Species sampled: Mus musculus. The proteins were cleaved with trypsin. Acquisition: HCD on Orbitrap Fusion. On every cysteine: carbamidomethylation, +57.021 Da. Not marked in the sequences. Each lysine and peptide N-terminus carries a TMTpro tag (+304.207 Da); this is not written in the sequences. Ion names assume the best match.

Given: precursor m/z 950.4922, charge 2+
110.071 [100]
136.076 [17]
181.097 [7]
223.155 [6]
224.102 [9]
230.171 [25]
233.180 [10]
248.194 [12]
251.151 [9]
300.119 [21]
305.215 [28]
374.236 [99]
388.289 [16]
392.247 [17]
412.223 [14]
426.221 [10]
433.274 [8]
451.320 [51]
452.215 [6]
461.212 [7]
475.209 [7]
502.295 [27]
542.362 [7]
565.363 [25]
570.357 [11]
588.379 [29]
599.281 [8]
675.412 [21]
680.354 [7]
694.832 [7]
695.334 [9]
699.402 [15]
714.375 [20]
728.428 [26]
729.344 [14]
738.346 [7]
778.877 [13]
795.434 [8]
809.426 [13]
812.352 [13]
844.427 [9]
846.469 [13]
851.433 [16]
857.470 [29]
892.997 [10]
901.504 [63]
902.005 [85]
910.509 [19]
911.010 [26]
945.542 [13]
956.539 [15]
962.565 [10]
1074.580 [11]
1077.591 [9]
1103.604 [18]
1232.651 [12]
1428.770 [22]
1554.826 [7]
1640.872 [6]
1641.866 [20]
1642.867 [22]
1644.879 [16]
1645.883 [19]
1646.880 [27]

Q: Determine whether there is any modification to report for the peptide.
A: Yep: phosphorylation on S1.

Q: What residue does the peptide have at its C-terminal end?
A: It is lysine (K).

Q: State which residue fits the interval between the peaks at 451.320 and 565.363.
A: That is a gap of 114.043, so it matches asparagine (N) (residue mass 114.043).

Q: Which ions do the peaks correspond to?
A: [(451.32, "y1 +K"), (565.36, "y2 +N"), (728.43, "y3 +Y"), (857.47, "y4 +E"), (956.54, "y5 +V"), (1103.60, "y6 +F"), (1232.65, "y7 +E"), (1428.77, "y9 +PV"), (570.36, "b3-H3PO4"), (699.40, "b4-H3PO4"), (846.47, "b5-H3PO4"), (945.54, "b6-H3PO4"), (1074.58, "b7-H3PO4"), (901.50, "precursor-H3PO4^2"), (136.08, "immonium Y"), (305.22, "whole tag"), (902.01, "precursor-H3PO4^2 iso1")]

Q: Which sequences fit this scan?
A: S[Phospho]PVEFVEYNK
Confidence: 99%